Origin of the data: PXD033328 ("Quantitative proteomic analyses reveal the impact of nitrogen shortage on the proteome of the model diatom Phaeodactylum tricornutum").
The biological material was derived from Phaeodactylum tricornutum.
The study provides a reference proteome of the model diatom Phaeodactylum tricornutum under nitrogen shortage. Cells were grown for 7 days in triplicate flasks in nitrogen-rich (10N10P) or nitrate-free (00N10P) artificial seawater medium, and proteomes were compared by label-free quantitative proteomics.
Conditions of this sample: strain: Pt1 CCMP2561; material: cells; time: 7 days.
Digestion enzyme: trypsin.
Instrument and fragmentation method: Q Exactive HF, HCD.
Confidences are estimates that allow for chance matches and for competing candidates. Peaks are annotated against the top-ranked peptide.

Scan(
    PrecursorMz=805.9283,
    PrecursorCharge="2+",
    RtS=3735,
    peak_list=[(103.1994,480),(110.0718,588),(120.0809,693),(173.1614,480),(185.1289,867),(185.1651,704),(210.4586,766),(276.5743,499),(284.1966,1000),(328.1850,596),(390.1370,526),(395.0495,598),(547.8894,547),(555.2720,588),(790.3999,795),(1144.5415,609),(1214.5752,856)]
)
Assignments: 790.40 -> y6+, 1214.58 -> y10+, 185.13 -> b2+ +LA, 284.20 -> b3+ +V, 110.07 -> imm H, 120.08 -> imm F
Putative peptide: LAVLAESHPELFER, probability 0.90
Mods: none | Theoretical neutral mass: 1609.8464 Da | Precursor mass error: -2.7 ppm | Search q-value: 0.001 | Protein's organism: Phaeodactylum tricornutum | Precursor neutral mass: 1609.842 Da